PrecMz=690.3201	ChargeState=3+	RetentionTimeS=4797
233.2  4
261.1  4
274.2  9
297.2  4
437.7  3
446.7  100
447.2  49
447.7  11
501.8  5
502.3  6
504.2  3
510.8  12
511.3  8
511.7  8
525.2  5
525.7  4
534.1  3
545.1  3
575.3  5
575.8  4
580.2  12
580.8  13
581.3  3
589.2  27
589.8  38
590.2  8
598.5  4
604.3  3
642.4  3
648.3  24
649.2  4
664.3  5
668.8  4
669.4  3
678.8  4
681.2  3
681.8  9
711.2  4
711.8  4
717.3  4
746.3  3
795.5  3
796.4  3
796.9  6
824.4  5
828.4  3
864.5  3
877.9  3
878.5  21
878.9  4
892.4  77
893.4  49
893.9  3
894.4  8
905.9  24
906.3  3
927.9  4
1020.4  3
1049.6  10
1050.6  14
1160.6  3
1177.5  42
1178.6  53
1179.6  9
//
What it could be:
  GASVYTHWFQPM[+15.9949]GSTEVR	near certain, 99%
Modifications: oxidation on M12
Formula: C92H133N25O28S
Mass error: -4.2 ppm
Backbone bonds with an ion: 8 of 17
From protein: GS catalytic domain-containing protein (AB1Y20_014018, A0AB34II45)
Location: 84-101
Protein's organism: Prymnesium parvum
Precursor neutral mass: 2067.938 Da
Stretches of unproven order: G1-V4, T6-F9, G13-S14, T15-E16, V17-R18
Marked peaks:
- y2, 274.2
- b4-H2O, 297.2
- y8²⁺, 446.7
- y9-H2O²⁺, 501.8
- y4, 504.2
- y9²⁺, 510.8
- b10²⁺, 589.2
- y6, 648.3
- y6 isotope, 649.2
- b12²⁺, 711.2
- y7, 795.5
- y13²⁺, 796.4
- y14²⁺, 877.9
- y8, 892.4
- y8 isotope, 893.4
- y9, 1020.4
- b9, 1049.6
- b10, 1177.5

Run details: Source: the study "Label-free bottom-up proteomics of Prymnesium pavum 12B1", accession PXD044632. The sample was obtained from Prymnesium parvum. The sample: strain: 12B1; material: lyophilized cell pellet; extract: tryptic peptides (urea/SDS lysate). Protein digestion was performed with trypsin. The instrument in this experiment was Orbitrap Fusion; ions were fragmented by CID. Fragment tolerance: 0.5 m/z.